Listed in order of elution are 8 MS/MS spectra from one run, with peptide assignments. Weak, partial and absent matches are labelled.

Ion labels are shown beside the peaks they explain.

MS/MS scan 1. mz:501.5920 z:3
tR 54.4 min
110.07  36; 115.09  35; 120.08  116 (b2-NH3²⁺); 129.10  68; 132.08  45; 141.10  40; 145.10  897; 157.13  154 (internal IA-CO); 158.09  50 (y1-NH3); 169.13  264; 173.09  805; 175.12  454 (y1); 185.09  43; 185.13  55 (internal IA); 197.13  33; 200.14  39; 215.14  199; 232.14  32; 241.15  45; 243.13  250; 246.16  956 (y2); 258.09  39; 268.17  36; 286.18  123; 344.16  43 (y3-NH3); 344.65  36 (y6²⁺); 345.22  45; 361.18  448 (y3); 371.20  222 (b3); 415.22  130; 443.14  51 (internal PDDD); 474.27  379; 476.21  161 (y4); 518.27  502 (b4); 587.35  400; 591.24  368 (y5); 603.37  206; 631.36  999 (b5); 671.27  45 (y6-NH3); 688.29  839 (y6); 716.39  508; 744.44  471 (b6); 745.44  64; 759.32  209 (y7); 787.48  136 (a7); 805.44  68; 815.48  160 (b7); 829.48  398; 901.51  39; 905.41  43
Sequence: RVDFLIAPDDDAR
Match confidence: confident, 99%
Elemental formula: C65H103N19O22
Precursor error: +1.1 ppm

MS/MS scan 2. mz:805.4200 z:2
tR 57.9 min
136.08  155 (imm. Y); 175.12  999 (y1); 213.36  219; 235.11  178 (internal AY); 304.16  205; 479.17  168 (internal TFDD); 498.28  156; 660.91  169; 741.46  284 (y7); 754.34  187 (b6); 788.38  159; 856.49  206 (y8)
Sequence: RAYTFDDIAVVPSR
Match confidence: possible, 60%

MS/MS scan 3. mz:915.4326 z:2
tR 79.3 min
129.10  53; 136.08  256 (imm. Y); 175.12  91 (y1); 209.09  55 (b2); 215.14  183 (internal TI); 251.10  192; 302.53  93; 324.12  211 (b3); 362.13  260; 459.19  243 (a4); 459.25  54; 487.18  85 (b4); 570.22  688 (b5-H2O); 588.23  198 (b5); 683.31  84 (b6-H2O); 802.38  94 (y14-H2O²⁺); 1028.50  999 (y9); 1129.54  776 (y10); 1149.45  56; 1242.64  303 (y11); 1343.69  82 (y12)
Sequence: [-17.0265]-QPDYTITPEEAAEQVR
Match confidence: probable, 90%
Elemental formula: C79H120N20O30
Precursor error: +1.5 ppm

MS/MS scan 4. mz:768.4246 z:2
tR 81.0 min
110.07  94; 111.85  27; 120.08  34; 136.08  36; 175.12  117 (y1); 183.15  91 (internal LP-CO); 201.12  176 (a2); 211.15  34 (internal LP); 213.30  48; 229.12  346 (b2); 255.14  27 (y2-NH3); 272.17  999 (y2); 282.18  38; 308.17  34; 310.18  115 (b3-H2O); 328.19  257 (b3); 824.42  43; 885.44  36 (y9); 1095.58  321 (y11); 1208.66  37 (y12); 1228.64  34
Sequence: EVVLPLGEAIGADPR
Match confidence: probable, 90%
Elemental formula: C68H114N18O22
Precursor error: -0.6 ppm

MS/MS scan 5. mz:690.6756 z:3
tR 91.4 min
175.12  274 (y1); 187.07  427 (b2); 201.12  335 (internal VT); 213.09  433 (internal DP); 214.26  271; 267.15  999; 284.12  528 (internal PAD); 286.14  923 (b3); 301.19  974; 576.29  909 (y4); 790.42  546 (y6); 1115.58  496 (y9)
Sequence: DAVADVTPADPDITLWTNR
Match confidence: probable, 90%
Elemental formula: C90H140N24O32
Precursor error: -0.8 ppm

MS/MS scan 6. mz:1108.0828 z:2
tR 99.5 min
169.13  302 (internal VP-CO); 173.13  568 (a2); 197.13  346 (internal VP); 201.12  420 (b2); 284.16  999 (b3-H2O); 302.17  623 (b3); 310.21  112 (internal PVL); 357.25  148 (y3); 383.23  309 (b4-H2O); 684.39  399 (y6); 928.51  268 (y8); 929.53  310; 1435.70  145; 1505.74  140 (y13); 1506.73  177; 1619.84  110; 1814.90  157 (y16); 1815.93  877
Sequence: SITVPVLANDYNPFPETPLK
Match confidence: probable, 90%
Elemental formula: C103H159N23O31
Precursor error: -2.8 ppm

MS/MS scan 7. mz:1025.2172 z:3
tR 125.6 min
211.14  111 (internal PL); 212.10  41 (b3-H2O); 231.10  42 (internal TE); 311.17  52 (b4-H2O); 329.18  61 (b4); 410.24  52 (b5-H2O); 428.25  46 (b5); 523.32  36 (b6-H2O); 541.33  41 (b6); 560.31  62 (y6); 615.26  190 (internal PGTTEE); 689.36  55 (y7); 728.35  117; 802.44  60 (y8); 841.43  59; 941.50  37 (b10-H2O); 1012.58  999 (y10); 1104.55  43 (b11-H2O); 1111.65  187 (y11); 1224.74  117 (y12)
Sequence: GATVVLESTTYPGTTEEILVPLLEAGSGLR
Match confidence: probable, 90%
Elemental formula: C136H225N33O47
Precursor error: +2.2 ppm

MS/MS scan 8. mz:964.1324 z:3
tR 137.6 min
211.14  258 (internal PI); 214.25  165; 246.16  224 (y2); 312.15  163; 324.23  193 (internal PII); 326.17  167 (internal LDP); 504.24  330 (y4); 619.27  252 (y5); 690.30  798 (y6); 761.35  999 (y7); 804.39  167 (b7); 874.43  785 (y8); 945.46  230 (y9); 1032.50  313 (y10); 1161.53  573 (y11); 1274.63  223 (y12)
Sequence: AYNLDQVMDGALDPIIESAIAADEEAR
Match confidence: probable, 90%
Elemental formula: C123H196N32O46S
Precursor error: +1.8 ppm

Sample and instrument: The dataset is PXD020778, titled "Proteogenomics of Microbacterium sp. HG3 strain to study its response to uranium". Organism(s): Microbacterium sp. Recorded for this sample: strain: HG3. The digest was prepared with trypsin. Instrument = Q Exactive HF.